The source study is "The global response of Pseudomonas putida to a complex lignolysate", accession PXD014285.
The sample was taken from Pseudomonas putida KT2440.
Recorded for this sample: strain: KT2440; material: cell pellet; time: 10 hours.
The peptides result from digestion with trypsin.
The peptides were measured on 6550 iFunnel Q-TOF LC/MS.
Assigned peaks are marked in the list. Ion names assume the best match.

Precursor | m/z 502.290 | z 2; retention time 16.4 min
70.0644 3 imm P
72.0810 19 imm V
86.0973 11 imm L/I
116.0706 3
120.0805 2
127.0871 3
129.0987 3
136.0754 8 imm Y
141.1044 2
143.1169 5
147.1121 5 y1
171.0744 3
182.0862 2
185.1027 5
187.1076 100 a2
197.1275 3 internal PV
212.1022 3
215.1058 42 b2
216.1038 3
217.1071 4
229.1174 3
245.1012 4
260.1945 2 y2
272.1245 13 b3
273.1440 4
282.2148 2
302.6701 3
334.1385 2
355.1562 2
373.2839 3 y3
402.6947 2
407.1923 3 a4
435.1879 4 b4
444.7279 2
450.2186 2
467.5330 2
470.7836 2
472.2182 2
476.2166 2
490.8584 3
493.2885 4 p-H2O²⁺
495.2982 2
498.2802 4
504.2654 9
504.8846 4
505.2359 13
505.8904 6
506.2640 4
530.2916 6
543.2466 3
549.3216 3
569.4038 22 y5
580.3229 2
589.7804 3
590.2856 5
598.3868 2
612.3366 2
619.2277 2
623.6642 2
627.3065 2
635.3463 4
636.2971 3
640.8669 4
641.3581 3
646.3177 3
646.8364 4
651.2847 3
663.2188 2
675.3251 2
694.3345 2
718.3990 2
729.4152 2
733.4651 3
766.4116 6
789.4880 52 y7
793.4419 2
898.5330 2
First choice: DVGYPVIIK
Confidence: firm, 98%
Intensity explained: 60%
Species: Pseudomonas putida
Measured neutral mass: 1002.565 Da